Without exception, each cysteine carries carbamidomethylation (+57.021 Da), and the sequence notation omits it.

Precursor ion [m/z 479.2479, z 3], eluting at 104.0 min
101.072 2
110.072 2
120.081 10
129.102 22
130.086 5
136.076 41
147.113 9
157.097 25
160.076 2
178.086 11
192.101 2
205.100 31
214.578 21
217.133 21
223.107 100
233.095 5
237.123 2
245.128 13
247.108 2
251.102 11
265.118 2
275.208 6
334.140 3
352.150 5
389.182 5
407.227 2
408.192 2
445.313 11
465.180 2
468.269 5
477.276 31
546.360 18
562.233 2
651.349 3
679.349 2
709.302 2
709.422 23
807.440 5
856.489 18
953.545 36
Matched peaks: 147.113 is y1 | 275.208 is y2 | 445.313 is y4 | 546.360 is y5 | 709.422 is y6 | 856.489 is y7 | 953.545 is y8 | 477.276 is y8 2+ | 251.102 is b2 | 352.150 is b3 | 129.102 is y1-H2O | 130.086 is y1-NH3 | 468.269 is y8-H2O 2+ | 233.095 is b2-H2O | 334.140 is b3-H2O | 465.180 is b4-H2O | 562.233 is b5-H2O | 709.302 is b6-H2O | 223.107 is a2 | 217.133 is internal PF-CO | 237.123 is internal YT-CO | 245.128 is internal PF | 247.108 is internal YT-H2O | 265.118 is internal YT | 408.192 is internal PFY | 679.349 is internal PFYTGL | 120.081 is immonium F | 136.076 is immonium Y
Best candidate: SYTMPFYTGLKK - 0.99
Chemical formula: C68H102N14O18S; Theoretical neutral mass: 1434.7217 Da; Share of listed intensity explained: 79%; Stretches of unproven order: S1-Y2, G9-L10

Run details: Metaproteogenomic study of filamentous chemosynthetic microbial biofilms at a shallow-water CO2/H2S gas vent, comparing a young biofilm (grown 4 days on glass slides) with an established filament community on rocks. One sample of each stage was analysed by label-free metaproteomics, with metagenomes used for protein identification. Protease used: trypsin.